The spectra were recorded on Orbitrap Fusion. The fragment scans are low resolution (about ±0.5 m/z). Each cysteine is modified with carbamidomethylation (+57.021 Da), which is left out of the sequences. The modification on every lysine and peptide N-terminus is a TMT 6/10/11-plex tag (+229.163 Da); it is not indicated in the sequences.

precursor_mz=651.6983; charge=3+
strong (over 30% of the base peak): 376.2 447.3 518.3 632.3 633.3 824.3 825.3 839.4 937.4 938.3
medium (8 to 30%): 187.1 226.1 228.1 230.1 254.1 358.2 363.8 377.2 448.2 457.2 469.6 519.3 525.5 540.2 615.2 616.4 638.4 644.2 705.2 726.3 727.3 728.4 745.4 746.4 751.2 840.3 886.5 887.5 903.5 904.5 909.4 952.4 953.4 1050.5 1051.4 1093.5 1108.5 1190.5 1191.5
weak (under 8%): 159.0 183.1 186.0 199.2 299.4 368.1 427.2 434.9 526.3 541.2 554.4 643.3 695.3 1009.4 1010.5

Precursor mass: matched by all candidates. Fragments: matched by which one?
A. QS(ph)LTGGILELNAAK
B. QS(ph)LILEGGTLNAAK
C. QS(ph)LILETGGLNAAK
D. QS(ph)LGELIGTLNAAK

D

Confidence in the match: 0.99
Fragment assignments:
376.2 y1
447.3 y2
518.3 y3
632.3 y4
745.4 y5
903.5 y7
358.2 b1
638.4 b3
695.3 b4
824.3 b5
937.4 b6
1050.5 b7
554.4 b8^2
615.2 y4-17
886.5 y7-17
427.2 b2-98
540.2 b3-98
726.3 b5-98
839.4 b6-98
952.4 b7-98
1009.4 b8-98
1190.5 b9-18
909.4 a6
377.2 y1 M+1
448.2 y2 M+1
519.3 y3 M+1
541.2 b3-98 M+1
616.4 y4-17 M+1
633.3 y4 M+1
727.3 b5-98 M+1
746.4 y5 M+1
825.3 b5 M+1
887.5 y7-17 M+1